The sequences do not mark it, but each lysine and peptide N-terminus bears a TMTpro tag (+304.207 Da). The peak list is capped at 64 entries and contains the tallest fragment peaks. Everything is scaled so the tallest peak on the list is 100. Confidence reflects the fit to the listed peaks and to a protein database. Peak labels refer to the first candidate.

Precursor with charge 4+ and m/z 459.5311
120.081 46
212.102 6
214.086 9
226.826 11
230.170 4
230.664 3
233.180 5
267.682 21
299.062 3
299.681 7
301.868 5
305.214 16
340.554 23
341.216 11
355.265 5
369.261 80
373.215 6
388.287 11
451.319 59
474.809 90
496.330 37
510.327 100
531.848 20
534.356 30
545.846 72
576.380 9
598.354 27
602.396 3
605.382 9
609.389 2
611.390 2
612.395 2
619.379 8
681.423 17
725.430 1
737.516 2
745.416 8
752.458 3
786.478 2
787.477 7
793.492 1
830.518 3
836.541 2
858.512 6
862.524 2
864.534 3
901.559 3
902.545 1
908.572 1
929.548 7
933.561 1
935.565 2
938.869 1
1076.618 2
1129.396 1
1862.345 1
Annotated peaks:
mz,ion
120.081,imm(F)
212.102,internal-PN
267.682,y(2)-CH4SO++
299.681,y(2)++
305.214,tag ion
341.216,y(3)-CH4SO++
369.261,b(1)++
373.215,y(3)++
451.319,y(1)
474.809,b(3)++
510.327,b(4)++
534.356,y(2)-CH4SO
545.846,b(5)++
598.354,y(2)
619.379,b(6)++
681.423,y(3)-CH4SO
737.516,b(1)
745.416,y(3)
752.458,y(4)-CH4SO
Suggested sequence: KPNAAFM(+15.99)K (prob. 0.99)
Calculated monoisotopic mass: 1834.0957 Da; Mass error: -0.2 ppm; Intensity explained: 74%; Bonds covered: 6 of 7; Source protein: DM2 domain-containing protein (Bd1337, Q6MNC2); Measured neutral mass: 1834.095 Da

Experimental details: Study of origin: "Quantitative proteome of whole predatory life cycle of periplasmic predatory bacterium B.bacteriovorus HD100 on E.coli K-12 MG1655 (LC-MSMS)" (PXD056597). The sample originates from Bdellovibrio bacteriovorus HD100. Proteins were digested with trypsin. Instrument for these spectra: Orbitrap Fusion Lumos.